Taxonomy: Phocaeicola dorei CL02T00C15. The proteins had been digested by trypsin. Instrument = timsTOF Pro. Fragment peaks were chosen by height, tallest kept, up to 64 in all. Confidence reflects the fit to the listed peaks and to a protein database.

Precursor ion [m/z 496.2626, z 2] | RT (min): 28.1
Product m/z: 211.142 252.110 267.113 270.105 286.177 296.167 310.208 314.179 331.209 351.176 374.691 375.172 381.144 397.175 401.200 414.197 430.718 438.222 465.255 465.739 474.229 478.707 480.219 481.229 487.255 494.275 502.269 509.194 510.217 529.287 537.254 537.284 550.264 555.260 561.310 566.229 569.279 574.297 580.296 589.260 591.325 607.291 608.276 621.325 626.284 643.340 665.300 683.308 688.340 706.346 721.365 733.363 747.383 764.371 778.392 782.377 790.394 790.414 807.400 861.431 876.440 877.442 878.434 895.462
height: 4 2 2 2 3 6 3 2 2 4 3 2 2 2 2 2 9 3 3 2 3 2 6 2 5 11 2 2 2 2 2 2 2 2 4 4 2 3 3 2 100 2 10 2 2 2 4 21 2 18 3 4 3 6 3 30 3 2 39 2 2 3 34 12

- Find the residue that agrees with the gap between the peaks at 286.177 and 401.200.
  The residue mass of aspartate (D) is 115.027, which matches the gap of 115.023.

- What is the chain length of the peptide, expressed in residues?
  A total of 9 residues.

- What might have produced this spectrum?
  IATDPYVGR (very high)

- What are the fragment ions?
  591.325 y5, 807.400 y7, 878.434 y8, 706.346 y6, 494.275 y4, 430.718 y8-H2O²⁺, 296.167 y5²⁺, 487.255 parent-H2O²⁺, 574.297 y5-NH3, 286.177 b3, 688.340 y6-H2O, 314.179 y3-NH3, 331.209 y3, 401.200 b4

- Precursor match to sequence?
  The mass error is -2.8 ppm, as the calculated m/z is 496.2640.

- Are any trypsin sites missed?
  Missed cleavages: none.